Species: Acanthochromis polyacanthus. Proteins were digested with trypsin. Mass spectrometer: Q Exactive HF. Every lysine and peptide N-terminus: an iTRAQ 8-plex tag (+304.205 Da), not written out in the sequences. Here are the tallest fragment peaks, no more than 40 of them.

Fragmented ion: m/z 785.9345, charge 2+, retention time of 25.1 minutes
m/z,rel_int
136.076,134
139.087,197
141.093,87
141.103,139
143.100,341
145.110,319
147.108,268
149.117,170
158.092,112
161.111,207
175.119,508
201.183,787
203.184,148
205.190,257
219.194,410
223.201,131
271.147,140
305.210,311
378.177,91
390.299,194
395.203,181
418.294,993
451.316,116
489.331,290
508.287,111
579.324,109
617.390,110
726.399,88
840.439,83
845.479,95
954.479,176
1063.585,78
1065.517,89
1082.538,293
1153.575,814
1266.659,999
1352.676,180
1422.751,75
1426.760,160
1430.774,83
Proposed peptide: LAQNNFALGYR (very high)
Precursor error: -1.6 ppm | Bonds covered: 9 of 10 | Precursor neutral mass: 1569.854 Da | Order taken from the database: G9-Y10
Matched peaks: 175.119 = y1, 395.203 = y3, 508.287 = y4, 579.324 = y5, 726.399 = y6, 840.439 = y7, 954.479 = y8, 1082.538 = y9, 1153.575 = y10, 418.294 = b1, 489.331 = b2, 617.390 = b3, 845.479 = b5, 1063.585 = b7, 158.092 = y1-17, 378.177 = y3-17, 1065.517 = y9-17, 390.299 = a1, 136.076 = immonium Y